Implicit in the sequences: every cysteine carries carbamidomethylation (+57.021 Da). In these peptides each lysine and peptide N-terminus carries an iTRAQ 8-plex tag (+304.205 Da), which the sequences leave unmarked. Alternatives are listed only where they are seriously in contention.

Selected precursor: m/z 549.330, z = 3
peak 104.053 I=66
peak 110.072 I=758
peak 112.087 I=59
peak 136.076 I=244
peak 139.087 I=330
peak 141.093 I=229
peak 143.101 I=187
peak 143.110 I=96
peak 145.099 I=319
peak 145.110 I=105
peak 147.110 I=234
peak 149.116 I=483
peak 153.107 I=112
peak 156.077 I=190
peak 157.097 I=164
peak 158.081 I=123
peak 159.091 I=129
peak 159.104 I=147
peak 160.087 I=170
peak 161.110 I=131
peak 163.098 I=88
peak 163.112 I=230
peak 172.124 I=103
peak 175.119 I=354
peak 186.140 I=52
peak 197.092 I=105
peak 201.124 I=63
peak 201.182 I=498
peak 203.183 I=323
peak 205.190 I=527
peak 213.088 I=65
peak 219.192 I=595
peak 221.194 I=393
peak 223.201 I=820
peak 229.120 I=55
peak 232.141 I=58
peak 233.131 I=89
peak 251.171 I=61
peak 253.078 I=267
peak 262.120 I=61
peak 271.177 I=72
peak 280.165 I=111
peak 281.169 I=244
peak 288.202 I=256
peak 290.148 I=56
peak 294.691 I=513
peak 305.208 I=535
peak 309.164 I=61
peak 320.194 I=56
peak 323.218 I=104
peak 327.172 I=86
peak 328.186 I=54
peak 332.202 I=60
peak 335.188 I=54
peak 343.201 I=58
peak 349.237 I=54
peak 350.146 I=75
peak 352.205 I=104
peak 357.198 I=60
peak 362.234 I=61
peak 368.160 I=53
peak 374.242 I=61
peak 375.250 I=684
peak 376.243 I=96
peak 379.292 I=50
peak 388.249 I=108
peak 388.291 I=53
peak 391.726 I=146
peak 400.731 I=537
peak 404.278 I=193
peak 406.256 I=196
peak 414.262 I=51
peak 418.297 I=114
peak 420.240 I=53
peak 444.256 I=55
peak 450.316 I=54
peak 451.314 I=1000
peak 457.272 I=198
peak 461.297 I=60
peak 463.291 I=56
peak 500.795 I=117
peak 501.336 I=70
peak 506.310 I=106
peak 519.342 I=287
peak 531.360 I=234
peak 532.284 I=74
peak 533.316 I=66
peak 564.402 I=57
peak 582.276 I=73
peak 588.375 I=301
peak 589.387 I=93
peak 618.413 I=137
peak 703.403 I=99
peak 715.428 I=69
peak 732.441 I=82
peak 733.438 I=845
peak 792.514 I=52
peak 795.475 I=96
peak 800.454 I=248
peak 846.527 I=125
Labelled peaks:
m/z 110.072: Imm-H
m/z 294.691: y2++
m/z 328.186: internal LVD
m/z 343.201: y3-H2O++
m/z 350.146: internal PDH
m/z 352.205: y3++
m/z 391.726: y4-H2O++
m/z 400.731: y4++
m/z 406.256: b1
m/z 451.314: y1
m/z 457.272: y5++
m/z 501.336: b2-H2O
m/z 519.342: b2
m/z 588.375: y2
m/z 618.413: b3
m/z 703.403: y3
m/z 715.428: b4-H2O
m/z 733.438: b4
m/z 800.454: y4
m/z 846.527: b5
Possible sequences: {"TLVDIPDHK": "99%"}
Explained intensity: 31%
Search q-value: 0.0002
Source protein: Beta-1,3-glucan-binding protein (C7M84_006714, A0A3R7PKG4)
Location: 2018-2026
Species: Penaeus vannamei

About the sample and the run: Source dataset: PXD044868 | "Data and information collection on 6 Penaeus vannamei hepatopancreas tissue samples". The sample was obtained from Penaeus vannamei. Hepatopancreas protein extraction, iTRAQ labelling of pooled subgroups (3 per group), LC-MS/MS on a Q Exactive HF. Sample conditions: material: hepatopancreas; treatment: white spot syndrome virus infection; time: 12 h post infection. Proteins were subjected to digestion with trypsin. Spectrometer: Q Exactive HF.